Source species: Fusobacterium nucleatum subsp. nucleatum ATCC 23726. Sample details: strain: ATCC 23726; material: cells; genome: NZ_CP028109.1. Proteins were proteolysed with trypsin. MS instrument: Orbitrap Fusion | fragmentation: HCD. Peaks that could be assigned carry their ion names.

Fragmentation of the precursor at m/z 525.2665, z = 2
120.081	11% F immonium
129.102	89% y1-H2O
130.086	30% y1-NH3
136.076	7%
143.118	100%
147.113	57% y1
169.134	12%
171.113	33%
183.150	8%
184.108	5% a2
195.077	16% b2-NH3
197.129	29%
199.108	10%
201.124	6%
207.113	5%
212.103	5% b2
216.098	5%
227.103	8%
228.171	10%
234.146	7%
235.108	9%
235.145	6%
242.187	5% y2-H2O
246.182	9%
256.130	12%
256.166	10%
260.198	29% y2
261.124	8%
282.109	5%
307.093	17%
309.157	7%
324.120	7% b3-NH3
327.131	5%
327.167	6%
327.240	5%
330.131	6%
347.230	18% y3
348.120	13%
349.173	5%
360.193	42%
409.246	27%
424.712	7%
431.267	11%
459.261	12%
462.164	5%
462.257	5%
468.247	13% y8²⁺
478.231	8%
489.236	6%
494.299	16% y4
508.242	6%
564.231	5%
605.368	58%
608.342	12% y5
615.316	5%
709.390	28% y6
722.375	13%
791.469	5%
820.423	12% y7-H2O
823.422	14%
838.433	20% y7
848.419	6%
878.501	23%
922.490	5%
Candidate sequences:
#1 NPETNFSLK, 99%
Mods: none; Elemental formula: C46H72N12O16; Theoretical neutral mass: 1048.5189 Da; Error: -0.5 ppm; Share of listed intensity explained: 37%; Cleavages seen: 8 of 8; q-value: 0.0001; From protein: Alanine--tRNA ligase (alaS, Q8RFJ8); Location: 265-273; Measured neutral mass: 1048.518 Da; Order not shown by the fragments: none
Probable second peptide in the scan: AVSSVPVYVK [z=2] - b2 171.113, y2 246.182, y3 409.246, y5 605.368, y7 791.469, y8 878.501